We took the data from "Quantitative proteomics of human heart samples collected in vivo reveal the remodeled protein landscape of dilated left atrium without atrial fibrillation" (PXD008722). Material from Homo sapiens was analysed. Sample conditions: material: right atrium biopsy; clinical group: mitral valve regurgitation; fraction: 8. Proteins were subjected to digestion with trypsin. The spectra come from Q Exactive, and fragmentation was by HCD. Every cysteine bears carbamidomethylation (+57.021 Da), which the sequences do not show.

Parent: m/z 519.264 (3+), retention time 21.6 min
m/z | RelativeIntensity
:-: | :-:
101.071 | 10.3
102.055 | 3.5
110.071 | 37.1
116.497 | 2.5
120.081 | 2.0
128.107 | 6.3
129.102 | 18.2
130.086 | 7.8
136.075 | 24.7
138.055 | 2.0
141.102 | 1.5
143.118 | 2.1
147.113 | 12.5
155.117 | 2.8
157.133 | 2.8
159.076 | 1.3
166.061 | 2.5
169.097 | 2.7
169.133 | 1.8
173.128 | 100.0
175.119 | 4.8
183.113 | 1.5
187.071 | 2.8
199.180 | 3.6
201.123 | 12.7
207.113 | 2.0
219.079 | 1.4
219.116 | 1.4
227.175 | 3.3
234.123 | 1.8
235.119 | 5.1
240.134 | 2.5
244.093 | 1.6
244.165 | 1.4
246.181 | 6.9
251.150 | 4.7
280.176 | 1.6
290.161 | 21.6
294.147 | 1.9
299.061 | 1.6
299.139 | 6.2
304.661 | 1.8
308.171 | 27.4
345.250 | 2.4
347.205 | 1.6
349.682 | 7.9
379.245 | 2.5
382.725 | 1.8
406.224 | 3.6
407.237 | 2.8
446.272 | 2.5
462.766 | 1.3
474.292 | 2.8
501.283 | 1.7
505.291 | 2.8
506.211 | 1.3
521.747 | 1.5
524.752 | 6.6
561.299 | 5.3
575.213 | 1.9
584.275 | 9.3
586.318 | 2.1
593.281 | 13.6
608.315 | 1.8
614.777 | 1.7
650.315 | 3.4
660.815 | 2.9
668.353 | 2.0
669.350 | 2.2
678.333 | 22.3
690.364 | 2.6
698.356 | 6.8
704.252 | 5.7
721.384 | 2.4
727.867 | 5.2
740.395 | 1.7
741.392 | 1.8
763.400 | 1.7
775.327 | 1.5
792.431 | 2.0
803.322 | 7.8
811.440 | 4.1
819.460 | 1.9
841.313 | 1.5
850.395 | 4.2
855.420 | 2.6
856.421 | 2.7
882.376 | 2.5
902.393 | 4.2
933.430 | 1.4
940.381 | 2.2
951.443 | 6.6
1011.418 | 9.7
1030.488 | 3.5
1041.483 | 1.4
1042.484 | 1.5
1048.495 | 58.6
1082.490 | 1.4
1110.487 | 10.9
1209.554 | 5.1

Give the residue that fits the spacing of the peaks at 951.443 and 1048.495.
A residue mass of 97.053, that of proline (P), matches the observed gap of 97.052.

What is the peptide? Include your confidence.
TVGIHPTCSEEVVK
P(correct): 99%

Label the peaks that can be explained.
147.113 [y1], 246.181 [y2], 345.250 [y3], 173.128 [y3^2], 474.292 [y4], 690.364 [y6], 850.395 [y7], 951.443 [y8], 1048.495 [y9], 524.752 [y9^2], 593.281 [y10^2], 678.333 [y12^2], 727.867 [y13^2], 201.123 [b2], 1082.490 [b10], 129.102 [y1-H2O], 130.086 [y1-NH3], 933.430 [y8-H2O], 1030.488 [y9-H2O], 584.275 [y10-H2O^2], 183.113 [b2-H2O], 240.134 [b3-H2O], 235.119 [int HP], 308.171 [int GIH], 407.237 [int VGIH], 575.213 [int PTCSE], 704.252 [int PTCSEE], 102.055 [imm. E], 110.071 [imm. H]
Likely interfering peptide: LHKNDIAINELM[+15.9949]K (3+), giving 251.150 [b2], 294.147 [y2], 379.245 [b3], 608.315 [b5], 650.315 [y5], 763.400 [y6], 792.431 [b7]